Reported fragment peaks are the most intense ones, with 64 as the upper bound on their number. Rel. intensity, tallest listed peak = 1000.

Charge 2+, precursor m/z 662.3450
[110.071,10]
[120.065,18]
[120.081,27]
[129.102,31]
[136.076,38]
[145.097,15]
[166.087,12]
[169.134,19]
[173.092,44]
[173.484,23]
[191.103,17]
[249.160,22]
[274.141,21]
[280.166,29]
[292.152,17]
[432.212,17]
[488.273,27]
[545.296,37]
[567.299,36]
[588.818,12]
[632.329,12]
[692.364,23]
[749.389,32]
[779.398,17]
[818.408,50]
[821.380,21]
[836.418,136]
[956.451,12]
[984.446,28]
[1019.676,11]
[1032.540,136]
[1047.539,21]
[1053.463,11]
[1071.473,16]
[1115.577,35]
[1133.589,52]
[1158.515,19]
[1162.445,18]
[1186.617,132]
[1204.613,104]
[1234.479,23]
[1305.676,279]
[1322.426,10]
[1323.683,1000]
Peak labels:
y1	120.065
y2	191.103
y3	292.152
y5	488.273
y7	632.329
y8	779.398
b4	432.212
b5	545.296
b6	692.364
b7	749.389
b8	836.418
b10	1032.540
b11	1133.589
b11^2	567.299
y2-18	173.092
y3-18	274.141
b8-18	818.408
b11-18	1115.577
b12-18	1186.617
precursor	1323.683
imm F	120.081
Proposed peptide: KTSDIFGSPVTAT, 0.99
Mods: none; Molecular formula: C58H94N14O21; Theoretical neutral mass: 1322.6718 Da; Mass error: +2.8 ppm; Backbone bonds with an ion: 8 of 12; Protein match: Jupiter microtubule associated homolog 2 (JPT2, Q9H910); Residues: 90-102; Protein's organism: Homo sapiens; Measured neutral mass: 1322.675 Da

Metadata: Sample: Homo sapiens. Recorded for this sample: run type: fraction series; strain: SK-N-MC expressing HLA-A*02:01; material: cells; health: Ewing sarcoma; treatment: untreated; extract: HLA class I peptides (bb7.2 immunoprecipitation); fraction: 9. Protease digestion: not performed. Recorded on Orbitrap Fusion.